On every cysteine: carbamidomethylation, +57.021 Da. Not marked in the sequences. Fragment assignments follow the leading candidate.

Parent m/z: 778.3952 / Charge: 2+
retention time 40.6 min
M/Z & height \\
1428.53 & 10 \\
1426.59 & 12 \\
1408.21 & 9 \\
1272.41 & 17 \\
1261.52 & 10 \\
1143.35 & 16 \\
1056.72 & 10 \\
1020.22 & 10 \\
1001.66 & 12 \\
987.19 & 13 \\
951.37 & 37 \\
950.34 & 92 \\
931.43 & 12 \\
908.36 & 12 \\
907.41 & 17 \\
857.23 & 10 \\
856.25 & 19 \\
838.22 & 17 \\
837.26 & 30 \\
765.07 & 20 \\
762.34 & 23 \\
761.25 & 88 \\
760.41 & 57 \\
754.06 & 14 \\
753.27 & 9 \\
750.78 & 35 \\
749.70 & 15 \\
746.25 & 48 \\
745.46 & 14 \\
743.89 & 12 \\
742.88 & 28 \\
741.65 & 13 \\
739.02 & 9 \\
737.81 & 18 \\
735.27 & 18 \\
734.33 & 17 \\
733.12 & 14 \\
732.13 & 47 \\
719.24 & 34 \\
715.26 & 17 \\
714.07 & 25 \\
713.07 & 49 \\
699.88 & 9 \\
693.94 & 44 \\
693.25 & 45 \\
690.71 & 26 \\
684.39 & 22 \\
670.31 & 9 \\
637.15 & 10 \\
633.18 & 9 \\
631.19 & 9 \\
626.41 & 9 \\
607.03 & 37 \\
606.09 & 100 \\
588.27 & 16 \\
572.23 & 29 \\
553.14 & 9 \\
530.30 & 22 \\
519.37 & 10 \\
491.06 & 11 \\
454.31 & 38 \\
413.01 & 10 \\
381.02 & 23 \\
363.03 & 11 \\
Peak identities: 413.01 b4; 491.06 y5-H2O; 553.14 b6-H2O; 572.23 y11(2+); 606.09 y6; 607.03 y6 13C; 693.25 y13(2+); 719.24 y7; 742.88 y14(2+); 837.26 b8; 838.22 b8 13C; 856.25 y8; 857.23 y8 13C; 950.34 b9; 951.37 b9 13C; 1143.35 y11; 1272.41 y12
ID: AVLESAEHLPGSSMK [0.99]
Molecular formula: C66H110N18O23S; Calculated monoisotopic mass: 1554.7712 Da; Intensity explained: 36%; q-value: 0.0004; Measured neutral mass: 1554.776 Da

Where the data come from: enzyme=trypsin. Fragmentation method: CID. Fragment masses are of low resolution, good to about 0.5 m/z.